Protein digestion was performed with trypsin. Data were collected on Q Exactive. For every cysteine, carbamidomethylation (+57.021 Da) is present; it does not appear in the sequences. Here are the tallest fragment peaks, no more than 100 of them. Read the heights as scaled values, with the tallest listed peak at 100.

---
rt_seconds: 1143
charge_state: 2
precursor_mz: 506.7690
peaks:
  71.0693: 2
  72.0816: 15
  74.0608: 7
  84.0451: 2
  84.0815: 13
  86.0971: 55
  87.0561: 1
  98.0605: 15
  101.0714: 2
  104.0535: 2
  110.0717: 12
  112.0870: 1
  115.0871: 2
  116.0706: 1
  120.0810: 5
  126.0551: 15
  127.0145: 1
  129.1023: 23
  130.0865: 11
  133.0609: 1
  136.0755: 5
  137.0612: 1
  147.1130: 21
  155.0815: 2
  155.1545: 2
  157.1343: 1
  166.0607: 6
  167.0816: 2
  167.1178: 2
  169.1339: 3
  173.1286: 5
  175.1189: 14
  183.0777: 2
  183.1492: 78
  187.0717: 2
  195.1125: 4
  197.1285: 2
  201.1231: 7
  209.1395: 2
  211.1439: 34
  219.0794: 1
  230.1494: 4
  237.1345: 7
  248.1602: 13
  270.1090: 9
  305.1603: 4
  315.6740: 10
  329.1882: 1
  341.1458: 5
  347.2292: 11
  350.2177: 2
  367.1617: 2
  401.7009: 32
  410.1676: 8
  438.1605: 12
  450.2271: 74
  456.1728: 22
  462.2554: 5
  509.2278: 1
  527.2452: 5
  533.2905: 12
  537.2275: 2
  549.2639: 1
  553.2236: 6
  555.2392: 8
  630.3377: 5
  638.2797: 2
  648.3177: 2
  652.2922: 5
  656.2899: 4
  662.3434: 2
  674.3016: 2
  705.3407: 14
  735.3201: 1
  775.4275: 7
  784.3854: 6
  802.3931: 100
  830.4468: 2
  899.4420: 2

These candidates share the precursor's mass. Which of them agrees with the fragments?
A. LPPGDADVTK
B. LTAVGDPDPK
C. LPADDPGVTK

Option A: LPPGDADVTK. Number of matched b and y ions: 12 for A, 3 for B and 8 for C.

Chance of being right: 99%
Interpreted peaks:
imm(V) 72.0816
imm(T) 74.0608
imm(K-NH3) 84.0815
imm(L/I) 86.0971
y1-H2O 129.1023
y1-NH3 130.0865
y1 147.1130
internal PG 155.0815
internal PP-CO 167.1178
internal VT-CO 173.1286
a2 183.1492
internal DA 187.0717
internal PP 195.1125
internal VT 201.1231
b2 211.1439
y2-H2O 230.1494
y2 248.1602
internal PGD 270.1090
internal PGDA 341.1458
y3 347.2292
internal PPGD 367.1617
y8++ 401.7009
y9++ 450.2271
internal PGDAD 456.1728
y4 462.2554
y5 533.2905
internal PPGDAD 553.2236
internal PGDADV 555.2392
y6 648.3177
y7 705.3407
y8-H2O 784.3854
y8 802.3931
y9 899.4420
Another precursor seems to contribute: VHLISESAR [z=2] - y1 175.1189, b2 237.1345, b3 350.2177, y5 549.2639, y6 662.3434, y7 775.4275